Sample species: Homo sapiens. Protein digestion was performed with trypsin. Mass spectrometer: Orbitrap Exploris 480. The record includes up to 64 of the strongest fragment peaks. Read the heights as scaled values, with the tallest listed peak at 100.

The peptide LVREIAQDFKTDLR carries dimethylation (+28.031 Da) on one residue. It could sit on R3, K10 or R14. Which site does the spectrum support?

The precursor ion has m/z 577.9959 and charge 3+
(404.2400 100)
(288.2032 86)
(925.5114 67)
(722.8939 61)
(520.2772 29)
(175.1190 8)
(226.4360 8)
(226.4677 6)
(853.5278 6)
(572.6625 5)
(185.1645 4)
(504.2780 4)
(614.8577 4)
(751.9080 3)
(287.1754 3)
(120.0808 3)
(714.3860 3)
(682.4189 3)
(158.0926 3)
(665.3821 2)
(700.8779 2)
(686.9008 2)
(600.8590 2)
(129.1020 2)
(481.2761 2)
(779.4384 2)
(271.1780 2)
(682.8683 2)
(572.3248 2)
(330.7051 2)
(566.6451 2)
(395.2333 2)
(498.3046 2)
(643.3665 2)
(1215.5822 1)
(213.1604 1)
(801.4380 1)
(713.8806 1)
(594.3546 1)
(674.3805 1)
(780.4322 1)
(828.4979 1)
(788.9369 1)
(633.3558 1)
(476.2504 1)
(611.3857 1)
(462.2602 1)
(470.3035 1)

The modified site is K10, giving LVREIAQDFK[Dimethyl]TDLR. It is K10, and not R14, that fits y1 at 175.1190, y2 at 288.2032 and b12²⁺ at 722.8939. Modification at K10 explains y6²⁺ at 404.2400, b6 at 682.4189 and b8 at 925.5114; modification at R3 does not.

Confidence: fairly high, 90%
Peak annotations:
m/z 404.2400: y6²⁺
m/z 288.2032: y2
m/z 925.5114: b8
m/z 722.8939: b12²⁺
m/z 520.2772: internal DFK[Dimethyl]T
m/z 175.1190: y1
m/z 185.1645: a2
m/z 504.2780: y4
m/z 614.8577: b10²⁺
m/z 751.9080: y12-NH3²⁺
m/z 120.0808: Imm-F
m/z 714.3860: b12-NH3²⁺
m/z 682.4189: b6
m/z 158.0926: y1-NH3
m/z 665.3821: b11²⁺
m/z 481.2761: b4-NH3
m/z 779.4384: b13²⁺
m/z 271.1780: y2-NH3
m/z 572.3248: precursor-NH3³⁺
m/z 330.7051: y5²⁺
m/z 395.2333: y6-H2O²⁺
m/z 498.3046: b4
m/z 213.1604: b2
m/z 801.4380: y13-NH3²⁺
m/z 713.8806: b12-H2O²⁺
m/z 594.3546: b5-NH3
m/z 611.3857: b5